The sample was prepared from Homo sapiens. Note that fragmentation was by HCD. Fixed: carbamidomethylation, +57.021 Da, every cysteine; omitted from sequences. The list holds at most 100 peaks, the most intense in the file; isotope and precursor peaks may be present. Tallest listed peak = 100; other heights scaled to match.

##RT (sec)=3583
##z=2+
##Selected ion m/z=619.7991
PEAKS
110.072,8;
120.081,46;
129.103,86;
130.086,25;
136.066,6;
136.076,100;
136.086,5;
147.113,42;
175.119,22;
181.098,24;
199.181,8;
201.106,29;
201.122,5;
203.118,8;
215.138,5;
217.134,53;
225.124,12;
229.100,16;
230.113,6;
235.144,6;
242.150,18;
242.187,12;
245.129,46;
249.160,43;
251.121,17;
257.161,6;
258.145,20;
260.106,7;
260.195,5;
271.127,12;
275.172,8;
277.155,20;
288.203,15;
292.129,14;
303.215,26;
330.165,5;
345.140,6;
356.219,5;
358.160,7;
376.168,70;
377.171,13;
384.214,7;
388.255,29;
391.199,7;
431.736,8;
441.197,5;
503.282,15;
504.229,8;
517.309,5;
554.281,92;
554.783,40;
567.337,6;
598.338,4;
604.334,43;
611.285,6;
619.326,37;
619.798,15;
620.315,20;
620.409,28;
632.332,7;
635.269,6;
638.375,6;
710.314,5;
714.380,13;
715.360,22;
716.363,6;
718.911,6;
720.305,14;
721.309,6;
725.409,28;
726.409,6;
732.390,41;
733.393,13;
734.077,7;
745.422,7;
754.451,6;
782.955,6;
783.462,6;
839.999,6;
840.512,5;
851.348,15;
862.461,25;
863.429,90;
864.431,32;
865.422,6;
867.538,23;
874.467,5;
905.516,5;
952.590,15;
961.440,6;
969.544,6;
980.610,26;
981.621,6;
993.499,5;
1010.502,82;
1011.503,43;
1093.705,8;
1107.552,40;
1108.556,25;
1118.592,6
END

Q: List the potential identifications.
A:
1. MPFMQTDLQK, 0.99

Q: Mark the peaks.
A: y9²⁺ (554.281), y7 (863.429), y1-H2O (129.103), y8 (1010.502), b3 (376.168), int. PF-CO (217.134), int. PF (245.129), imm(F) (120.081), y8 isotope (1011.503), y5 (604.334), y1 (147.113), y6 (732.390), y9 (1107.552), y9²⁺ isotope (554.783), y7 isotope (864.431), a2 (201.106), y3 (388.255), y9 isotope (1108.556), y1-NH3 (130.086), y6-NH3 (715.360), y2-NH3 (258.145), int. LQ (242.150), b2 (229.100), parent²⁺ (619.798), b7 (851.348), y4 (503.282), int. PFMQTD (720.305), b3 isotope (377.171), y6 isotope (733.393), y6-H2O (714.380), y2 (275.172), int. PFMQ (504.229), int. MQ (260.106), b3-H2O (358.160), b5 (635.269), parent-NH3²⁺ (611.285), int. QTD (345.140), int. PFMQTD isotope (721.309), y2-H2O (257.161), y6-NH3 isotope (716.363), int. QT (230.113), int. TDL (330.165)

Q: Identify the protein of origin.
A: Mitogen-activated protein kinase 13 (MAPK13, O15264), residues 107 to 116.

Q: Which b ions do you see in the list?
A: b2, b3, b5 and b7.

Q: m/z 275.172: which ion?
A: It is y2 at m/z 275.172: the last 2 residues (QK), charge 1+.